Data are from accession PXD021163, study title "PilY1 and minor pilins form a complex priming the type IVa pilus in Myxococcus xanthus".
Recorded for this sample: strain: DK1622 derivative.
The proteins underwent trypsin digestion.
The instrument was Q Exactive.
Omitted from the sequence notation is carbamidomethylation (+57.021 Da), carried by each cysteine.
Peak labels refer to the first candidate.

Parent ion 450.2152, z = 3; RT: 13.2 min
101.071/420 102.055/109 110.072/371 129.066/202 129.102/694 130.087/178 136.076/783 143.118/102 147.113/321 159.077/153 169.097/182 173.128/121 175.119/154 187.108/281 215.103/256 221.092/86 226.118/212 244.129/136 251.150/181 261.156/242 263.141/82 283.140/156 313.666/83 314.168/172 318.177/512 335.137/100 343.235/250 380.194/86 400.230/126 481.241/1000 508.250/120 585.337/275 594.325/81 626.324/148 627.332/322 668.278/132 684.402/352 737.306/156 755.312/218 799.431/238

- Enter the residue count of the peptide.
  Its length is 12 residues.

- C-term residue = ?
  That is lysine (K).

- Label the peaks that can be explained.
  147.113: y1, 261.156: y2, 318.177: y3, 481.241: y4, 594.325: y5, 129.066: b2, 508.250: b5, 668.278: b6, 755.312: b7, 129.102: y1-H2O, 130.087: y1-NH3, 244.129: y2-NH3, 737.306: b7-H2O, 101.071: a2, 221.092: internal-YG, 251.150: internal-LH, 335.137: internal-YGN, 380.194: internal-LHE, 102.055: immonium E, 110.072: immonium H, 136.076: immonium Y

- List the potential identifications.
  GALHECSIYGNK
Assignment confidence: 0.99
Probable co-eluting peptide: VDVGNAPVK, charge 2, m/z 449.75; its peaks: 215.103: b2, 314.168: b3, 343.235: y3, 585.337: y6, 684.402: y7, 799.431: y8